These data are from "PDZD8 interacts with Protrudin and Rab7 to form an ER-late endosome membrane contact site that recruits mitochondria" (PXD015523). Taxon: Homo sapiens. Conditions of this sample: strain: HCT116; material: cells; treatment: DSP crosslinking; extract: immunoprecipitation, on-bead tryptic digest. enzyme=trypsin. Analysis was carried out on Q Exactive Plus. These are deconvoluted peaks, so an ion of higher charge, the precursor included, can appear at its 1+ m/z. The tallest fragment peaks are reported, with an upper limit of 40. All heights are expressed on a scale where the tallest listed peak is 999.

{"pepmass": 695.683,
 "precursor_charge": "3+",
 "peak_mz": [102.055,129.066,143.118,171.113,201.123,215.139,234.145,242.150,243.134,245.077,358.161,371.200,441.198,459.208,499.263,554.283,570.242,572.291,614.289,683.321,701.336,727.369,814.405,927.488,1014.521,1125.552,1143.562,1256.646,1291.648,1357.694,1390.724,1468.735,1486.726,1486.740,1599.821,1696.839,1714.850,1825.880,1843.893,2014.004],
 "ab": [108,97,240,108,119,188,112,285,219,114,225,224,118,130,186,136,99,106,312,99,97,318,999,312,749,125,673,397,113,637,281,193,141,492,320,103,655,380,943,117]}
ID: AGIEDIETLESLSLDQHSK
Probability: 99%
Modified residues: none
Formula: C88H145N23O35
Share of listed intensity explained: 90%
Protein match: PDZ domain-containing protein 8 (PDZD8, Q8NEN9)
Order not shown by the fragments: E4-D5, S18-K19
Matched peaks: {"y2": 234.145, "y3": 371.200, "y4": 499.263, "y5": 614.289, "y6": 727.369, "y7": 814.405, "y8": 927.488, "y9": 1014.521, "y10": 1143.562, "y10(2+)": 572.291, "y11": 1256.646, "y12": 1357.694, "y13": 1486.740, "y14": 1599.821, "y16": 1843.893, "y18": 2014.004, "b2": 129.066, "b3": 242.150, "b16": 1714.850, "y10-H2O": 1125.552, "y13-H2O": 1468.735, "y16-H2O": 1825.880, "b16-H2O": 1696.839, "GI-CO internal": 143.118, "GI internal": 171.113, "SL internal": 201.123, "TL internal": 215.139, "IE internal": 243.134, "ED internal": 245.077, "IED internal": 358.161, "DIET internal": 459.208, "immonium E": 102.055}